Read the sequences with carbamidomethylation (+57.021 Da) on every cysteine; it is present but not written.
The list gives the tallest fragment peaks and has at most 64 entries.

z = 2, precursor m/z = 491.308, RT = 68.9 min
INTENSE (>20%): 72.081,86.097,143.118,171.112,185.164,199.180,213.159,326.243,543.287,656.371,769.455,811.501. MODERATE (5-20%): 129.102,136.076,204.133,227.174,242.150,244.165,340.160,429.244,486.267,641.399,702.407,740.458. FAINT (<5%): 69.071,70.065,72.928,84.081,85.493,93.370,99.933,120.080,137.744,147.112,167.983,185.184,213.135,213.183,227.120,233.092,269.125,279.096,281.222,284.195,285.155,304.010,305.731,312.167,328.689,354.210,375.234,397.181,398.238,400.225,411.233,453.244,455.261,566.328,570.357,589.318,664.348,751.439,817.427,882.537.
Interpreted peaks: 147.112 = y1, 204.133 = y2, 429.244 = y5, 486.267 = y6, 543.287 = y7, 656.371 = y8, 328.689 = y8^2+, 769.455 = y9, 882.537 = y10, 213.159 = b2, 326.243 = b3, 129.102 = y1-18, 185.164 = a2, 143.118 = int(LG-28), 171.112 = int(LG), 199.180 = int(IL-28), 227.174 = int(IL), 269.125 = int(GGPG), 284.195 = int(LLG), 70.065 = imm P, 72.081 = imm V, 84.081 = imm K-17, 86.097 = imm L/I
Ranking:
1. VILLGGPGAGK (99%)
PTMs: none
Formula: C45H80N12O12
Calculated mass: 980.6019 Da
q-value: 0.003
Protein: Adenylate kinase (adk, A0A9E4U0F0)
Position in protein: 3-13
Observed mass: 980.601 Da
Order not shown by the fragments: P7-A9

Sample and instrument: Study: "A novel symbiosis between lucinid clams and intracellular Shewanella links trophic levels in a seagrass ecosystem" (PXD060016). Conditions of this sample: organism: Loripes orbiculatus with symbionts (Candidatus Thiodiazotropha taylori, Shewanella sp.); material: gill tissue; setting: intertidal seagrass sediment. Proteins were cut into peptides with trypsin. MS instrument: Q Exactive HF | fragmentation: HCD.